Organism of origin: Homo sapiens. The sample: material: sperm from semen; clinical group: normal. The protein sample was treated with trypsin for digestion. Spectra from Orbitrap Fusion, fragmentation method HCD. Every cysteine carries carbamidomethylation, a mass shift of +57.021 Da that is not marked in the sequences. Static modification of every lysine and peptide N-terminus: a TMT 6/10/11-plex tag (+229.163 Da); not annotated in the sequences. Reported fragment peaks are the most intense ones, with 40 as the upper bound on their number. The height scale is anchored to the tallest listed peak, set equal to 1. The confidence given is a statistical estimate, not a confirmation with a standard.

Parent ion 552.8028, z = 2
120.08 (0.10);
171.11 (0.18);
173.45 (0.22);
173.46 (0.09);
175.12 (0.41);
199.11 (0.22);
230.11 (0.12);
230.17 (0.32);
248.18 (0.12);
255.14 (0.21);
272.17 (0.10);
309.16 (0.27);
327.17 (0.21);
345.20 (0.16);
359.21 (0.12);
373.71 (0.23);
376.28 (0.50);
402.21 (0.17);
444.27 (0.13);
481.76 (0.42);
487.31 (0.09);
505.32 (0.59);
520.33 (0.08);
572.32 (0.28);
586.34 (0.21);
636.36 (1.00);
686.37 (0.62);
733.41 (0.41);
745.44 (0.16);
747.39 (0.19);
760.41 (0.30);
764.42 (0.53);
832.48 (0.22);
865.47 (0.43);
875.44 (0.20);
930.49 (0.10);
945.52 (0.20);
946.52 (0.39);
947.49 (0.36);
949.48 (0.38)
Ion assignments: b4 686.37 | y1 175.12 | tag ion 230.17 | y6 760.41 | b3 572.32 | y3-NH3 402.21 | b1 345.20 | b2 444.27 | b6 930.49 | F immonium 120.08
Top hit: DVQNPFR
Confidence in the match: very high
PTMs: only the fixed ones
Calculated monoisotopic mass: 1103.5926 Da
Matched intensity: 23%
Source protein: Nuclear pore membrane glycoprotein 210-like (NUP210L, Q5VU65)
Protein positions: 529-535
Taxon: Homo sapiens
Neutral mass: 1103.591 Da
Order not shown by the fragments: P5-F6
Probable second peptide in the scan: EAGVFVPR [z=2] - y2 272.17 | b4 586.34 | b5 733.41 | y7 745.44 | b6 832.48